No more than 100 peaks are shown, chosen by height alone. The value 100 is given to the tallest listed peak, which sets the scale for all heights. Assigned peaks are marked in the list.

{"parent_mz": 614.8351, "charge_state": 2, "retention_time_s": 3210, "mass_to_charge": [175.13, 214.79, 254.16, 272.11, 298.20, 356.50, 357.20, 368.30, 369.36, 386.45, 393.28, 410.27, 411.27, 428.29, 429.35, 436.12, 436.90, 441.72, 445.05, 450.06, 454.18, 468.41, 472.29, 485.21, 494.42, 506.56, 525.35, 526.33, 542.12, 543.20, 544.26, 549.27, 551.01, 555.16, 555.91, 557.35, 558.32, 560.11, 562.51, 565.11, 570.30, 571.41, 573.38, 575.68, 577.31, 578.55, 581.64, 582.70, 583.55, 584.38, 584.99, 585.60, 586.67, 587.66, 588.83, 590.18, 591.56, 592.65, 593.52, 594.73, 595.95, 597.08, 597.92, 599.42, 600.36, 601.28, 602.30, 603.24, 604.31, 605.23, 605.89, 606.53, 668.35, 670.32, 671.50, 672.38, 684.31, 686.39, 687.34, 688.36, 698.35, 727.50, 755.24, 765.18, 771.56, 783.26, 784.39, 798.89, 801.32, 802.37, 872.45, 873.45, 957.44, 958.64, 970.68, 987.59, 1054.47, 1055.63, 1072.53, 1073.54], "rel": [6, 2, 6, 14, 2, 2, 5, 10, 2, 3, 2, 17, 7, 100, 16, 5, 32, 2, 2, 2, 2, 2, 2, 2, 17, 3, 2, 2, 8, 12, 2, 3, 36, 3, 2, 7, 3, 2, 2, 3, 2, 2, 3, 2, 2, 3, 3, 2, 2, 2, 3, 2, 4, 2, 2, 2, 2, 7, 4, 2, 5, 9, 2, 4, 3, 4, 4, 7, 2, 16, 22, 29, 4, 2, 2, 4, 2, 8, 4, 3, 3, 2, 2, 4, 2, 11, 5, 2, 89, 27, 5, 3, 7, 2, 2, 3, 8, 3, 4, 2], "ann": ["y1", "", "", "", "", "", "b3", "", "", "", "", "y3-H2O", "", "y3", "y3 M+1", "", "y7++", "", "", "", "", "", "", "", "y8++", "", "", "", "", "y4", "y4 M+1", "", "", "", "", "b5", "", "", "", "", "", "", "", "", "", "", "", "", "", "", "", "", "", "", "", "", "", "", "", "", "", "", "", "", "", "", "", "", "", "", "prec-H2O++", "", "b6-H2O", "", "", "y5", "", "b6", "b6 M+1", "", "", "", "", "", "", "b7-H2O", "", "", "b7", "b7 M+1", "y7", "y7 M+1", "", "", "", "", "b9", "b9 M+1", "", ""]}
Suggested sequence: IKDTVEDPRR
Probability correct: 0.99
Competing matches: none
PTMs: none | Chemical formula: C51H89N17O18 | Calculated monoisotopic mass: 1227.6571 Da | Precursor mass error: -1.2 ppm | Bond coverage: 6 of 9 | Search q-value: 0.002 | Species: Pisum sativum | Measured neutral mass: 1227.656 Da | Residues whose order the peaks leave open: I1-K2, T4-V5, P8-R9

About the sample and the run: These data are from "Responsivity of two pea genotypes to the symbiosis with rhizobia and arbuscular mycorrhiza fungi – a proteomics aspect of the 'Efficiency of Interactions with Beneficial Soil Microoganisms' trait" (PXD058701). The sample derives from Lathyrus oleraceus. Sample details: strain: k-8274 (cv. Vendevil, highly responsive); material: root; treatment: Rhizobium leguminosarum bv. viciae RCAM 1026 + arbuscular mycorrhizal fungi; time: 4 weeks growth; medium: non-sterile soil. The enzyme used for digestion was trypsin. The peptide ions were fragmented by CID; the mass spectrometer was LTQ Orbitrap. Low-resolution MS/MS; allow 0.5 m/z on fragment masses.